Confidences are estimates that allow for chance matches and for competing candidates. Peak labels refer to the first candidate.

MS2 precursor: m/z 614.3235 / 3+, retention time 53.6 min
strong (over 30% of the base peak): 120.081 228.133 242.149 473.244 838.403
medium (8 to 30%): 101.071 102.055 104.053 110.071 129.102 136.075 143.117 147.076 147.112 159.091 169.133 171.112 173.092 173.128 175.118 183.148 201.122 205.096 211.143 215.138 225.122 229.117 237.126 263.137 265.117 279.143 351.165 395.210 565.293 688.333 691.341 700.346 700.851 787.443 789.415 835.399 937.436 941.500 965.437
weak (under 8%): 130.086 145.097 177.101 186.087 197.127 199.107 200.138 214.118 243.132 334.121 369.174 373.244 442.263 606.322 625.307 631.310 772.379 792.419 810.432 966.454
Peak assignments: y1 +R = 175.118, y5 = 473.244, y5 2+ = 237.126, y7 +GT = 631.310, y8 +G = 688.333, y9 +F = 835.399, y15 2+ = 700.346, b2 +LN = 228.133, b4 +IT = 442.263, b8 = 810.432, y15-H2O 2+ = 691.341, b8-H2O = 792.419, a2 = 200.138, int. PPSS = 369.174, int. PPSSPV = 565.293, immonium F = 120.081, y15 2+ 13C = 700.851
Best candidate: LNITPPSSPVFGGTPGSGR (90%)
Molecular formula: C81H129N23O26
Monoisotopic mass: 1839.9479 Da
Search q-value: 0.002
Protein match: Lamin-A-like isoform X2 (LOC116306100, A0A6P8IXY5)
Measured neutral mass: 1839.949 Da
Order not shown by the fragments: L1-N2, I3-T4, P5-S8, P9-V10, G13-T14, P15-G18

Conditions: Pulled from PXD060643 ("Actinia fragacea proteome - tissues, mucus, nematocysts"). Source species: Actinia fragacea. Conditions of this sample: extract: SDT buffer protein extract, trypsin digest. Digestion enzyme: trypsin. Instrument for these spectra: Q Exactive HF.